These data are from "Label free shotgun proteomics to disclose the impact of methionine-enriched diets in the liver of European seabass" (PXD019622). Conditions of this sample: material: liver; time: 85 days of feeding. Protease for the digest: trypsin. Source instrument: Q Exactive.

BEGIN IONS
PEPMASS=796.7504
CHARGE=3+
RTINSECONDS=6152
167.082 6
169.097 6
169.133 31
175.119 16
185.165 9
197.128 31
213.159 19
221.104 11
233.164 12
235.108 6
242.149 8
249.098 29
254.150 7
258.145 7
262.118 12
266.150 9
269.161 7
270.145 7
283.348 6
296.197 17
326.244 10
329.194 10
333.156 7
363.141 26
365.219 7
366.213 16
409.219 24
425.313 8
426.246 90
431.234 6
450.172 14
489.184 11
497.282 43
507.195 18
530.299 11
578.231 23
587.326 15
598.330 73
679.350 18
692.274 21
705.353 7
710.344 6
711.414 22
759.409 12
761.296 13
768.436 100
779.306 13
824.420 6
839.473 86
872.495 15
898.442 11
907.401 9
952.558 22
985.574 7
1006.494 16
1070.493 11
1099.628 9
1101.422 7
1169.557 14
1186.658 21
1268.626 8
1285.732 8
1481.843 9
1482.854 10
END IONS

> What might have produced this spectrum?
[Gln->pyro-Glu]-QHNSGANSKPVVSFIAGLTAPPGR
Reliability: 0.99
Next best: n/a

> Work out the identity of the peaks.
| m/z | ion |
|---|---|
| 768.44 | y8 |
| 426.25 | y4 |
| 839.47 | y9 |
| 598.33 | y6 |
| 497.28 | y5 |
| 169.13 | PV-28 internal |
| 197.13 | PV internal |
| 249.10 | b2 |
| 363.14 | b3 |
| 409.22 | y4-17 |
| 578.23 | b6 |
| 952.56 | y10 |
| 711.41 | y7 |
| 692.27 | b7 |
| 1186.66 | y12 |
| 507.20 | b5 |
| 296.20 | PVV internal |
| 175.12 | y1 |
| 450.17 | b4 |
| 779.31 | b8 |
| 761.30 | b8-18 |
| 221.10 | a2 |
| 489.18 | b5-18 |
| 530.30 | PVVSF internal |
| 1482.85 | y15 iso1 |
| 329.19 | y3 |
| 1099.63 | y11 |
| 266.15 | APP internal |
| 1481.84 | y15 |
| 907.40 | b9 |
| 242.15 | IAG internal |
| 1285.73 | y13 |
| 270.15 | TAP internal |
| 169.10 | AP internal |
| 235.11 | SF internal |
Apparently also in the isolation window: VIIVVGDGPGFYTTR (2+), giving b2 213.16, b3 326.24, b4 425.31, y8 898.44, y10 1070.49, y11 1169.56, y12 1268.63